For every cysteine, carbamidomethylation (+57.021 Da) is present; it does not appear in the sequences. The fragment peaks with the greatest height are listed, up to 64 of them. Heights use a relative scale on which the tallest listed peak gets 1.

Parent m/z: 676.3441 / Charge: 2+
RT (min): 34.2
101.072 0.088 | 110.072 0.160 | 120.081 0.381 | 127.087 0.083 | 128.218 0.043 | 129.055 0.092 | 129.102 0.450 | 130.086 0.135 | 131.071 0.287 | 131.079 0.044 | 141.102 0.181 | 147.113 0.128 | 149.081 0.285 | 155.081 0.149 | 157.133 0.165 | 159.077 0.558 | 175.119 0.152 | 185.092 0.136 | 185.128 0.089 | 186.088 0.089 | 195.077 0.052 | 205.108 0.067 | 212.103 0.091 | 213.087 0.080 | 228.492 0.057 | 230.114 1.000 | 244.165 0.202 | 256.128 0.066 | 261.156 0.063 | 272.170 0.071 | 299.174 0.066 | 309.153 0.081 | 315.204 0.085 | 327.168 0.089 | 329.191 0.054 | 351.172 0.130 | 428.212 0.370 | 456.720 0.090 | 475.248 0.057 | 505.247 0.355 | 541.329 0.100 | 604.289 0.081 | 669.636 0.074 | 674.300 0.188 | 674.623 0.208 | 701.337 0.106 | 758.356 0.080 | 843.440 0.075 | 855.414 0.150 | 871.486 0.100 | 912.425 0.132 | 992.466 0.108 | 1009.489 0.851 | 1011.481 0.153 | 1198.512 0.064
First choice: TGALPGPGPMSNPR (confidence 99%)
Modifications: none | Chemical formula: C57H94N18O18S | Monoisotopic mass: 1350.6714 Da | Mass error: +1.6 ppm | Bond coverage: 10 of 13 | Protein match: Decreased expression in renal and prostate cancer protein (Derpc, P0CG14) | Protein positions: 125-138 | Order taken from the database: T1-G2, M10-N12
Interpreted peaks:
101.072 0.088 = ? | 110.072 0.160 = ? | 120.081 0.381 = ? | 127.087 0.083 = int(PG-CO) | 128.218 0.043 = ? | 129.055 0.092 = ? | 129.102 0.450 = ? | 130.086 0.135 = ? | 131.071 0.287 = ? | 131.079 0.044 = a2 | 141.102 0.181 = ? | 147.113 0.128 = ? | 149.081 0.285 = ? | 155.081 0.149 = int(PG) | 157.133 0.165 = int(AL-CO) | 159.077 0.558 = b2 | 175.119 0.152 = y1 | 185.092 0.136 = ? | 185.128 0.089 = int(AL) | 186.088 0.089 = ? | 195.077 0.052 = ? | 205.108 0.067 = ? | 212.103 0.091 = b3-H2O | 213.087 0.080 = ? | 228.492 0.057 = ? | 230.114 1.000 = b3 | 244.165 0.202 = ? | 256.128 0.066 = ? | 261.156 0.063 = ? | 272.170 0.071 = y2 | 299.174 0.066 = ? | 309.153 0.081 = int(PGPG) | 315.204 0.085 = ? | 327.168 0.089 = ? | 329.191 0.054 = ? | 351.172 0.130 = ? | 428.212 0.370 = y8++ | 456.720 0.090 = y9++ | 475.248 0.057 = ? | 505.247 0.355 = y10++ | 541.329 0.100 = ? | 604.289 0.081 = y5 | 669.636 0.074 = ? | 674.300 0.188 = ? | 674.623 0.208 = ? | 701.337 0.106 = y6 | 758.356 0.080 = y7 | 843.440 0.075 = ? | 855.414 0.150 = y8 | 871.486 0.100 = ? | 912.425 0.132 = y9 | 992.466 0.108 = y10-NH3 | 1009.489 0.851 = y10 | 1011.481 0.153 = ? | 1198.512 0.064 = ?

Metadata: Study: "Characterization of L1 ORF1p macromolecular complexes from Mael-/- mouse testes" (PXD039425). The sample under study is from Mus musculus. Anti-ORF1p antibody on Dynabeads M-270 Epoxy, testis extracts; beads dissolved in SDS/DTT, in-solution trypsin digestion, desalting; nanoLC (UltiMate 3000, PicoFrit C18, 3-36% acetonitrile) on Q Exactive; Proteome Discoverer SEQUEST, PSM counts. Conditions of this sample: strain: C57BL/6; material: testis extract; genotype: Mael knockout; time: 3 months of age; treatment: anti-ORF1p immunoprecipitation; extract: 300 mM KCl wash; rnase treatment: none. The protease here was trypsin. Instrument and fragmentation method: Q Exactive, HCD.